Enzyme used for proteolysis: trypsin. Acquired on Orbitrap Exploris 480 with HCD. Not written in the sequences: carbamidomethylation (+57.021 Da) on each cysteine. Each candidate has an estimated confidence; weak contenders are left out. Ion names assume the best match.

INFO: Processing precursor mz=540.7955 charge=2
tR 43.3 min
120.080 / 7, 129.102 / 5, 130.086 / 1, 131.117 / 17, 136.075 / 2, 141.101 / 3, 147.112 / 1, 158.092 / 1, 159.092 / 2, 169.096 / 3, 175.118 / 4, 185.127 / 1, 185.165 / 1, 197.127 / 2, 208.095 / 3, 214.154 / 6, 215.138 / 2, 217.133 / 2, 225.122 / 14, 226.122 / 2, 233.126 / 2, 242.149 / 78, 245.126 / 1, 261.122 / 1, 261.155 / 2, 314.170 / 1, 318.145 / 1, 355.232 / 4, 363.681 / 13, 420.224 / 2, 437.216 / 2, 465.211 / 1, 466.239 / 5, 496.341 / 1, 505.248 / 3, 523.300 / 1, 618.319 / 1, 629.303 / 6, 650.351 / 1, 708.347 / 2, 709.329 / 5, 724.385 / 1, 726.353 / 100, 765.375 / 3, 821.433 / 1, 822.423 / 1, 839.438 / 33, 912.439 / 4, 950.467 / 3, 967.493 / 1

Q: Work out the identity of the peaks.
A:
* 726.353 = y6
* 242.149 = b2
* 839.438 = y7
* 225.122 = b2-NH3
* 363.681 = y6(2+)
* 120.080 = F immonium
* 629.303 = y5
* 214.154 = a2
* 466.239 = y4
* 709.329 = y6-NH3
* 355.232 = b3
* 175.118 = y1
* 950.467 = y8-NH3
* 708.347 = y6-H2O
* 233.126 = internal-PY-CO
* 420.224 = y7(2+)
* 136.075 = Y immonium
* 245.126 = y2-NH3
* 821.433 = y7-H2O
* 158.092 = y1-NH3
* 318.145 = internal-PYG
* 261.122 = internal-PY
* 967.493 = y8
* 465.211 = internal-PYGF

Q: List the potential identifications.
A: LQIPYGFSR, 0.99

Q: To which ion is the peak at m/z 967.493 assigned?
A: m/z 967.493 is assigned as y8, that is, the last 8 residues (QIPYGFSR), charge 1+.

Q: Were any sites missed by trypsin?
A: Missed sites: 0.

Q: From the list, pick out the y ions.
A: y1, y4, y5, y6, y7 and y8.

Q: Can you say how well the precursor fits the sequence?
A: The theoretical m/z is 540.7955, which gives an error of +0.1 ppm.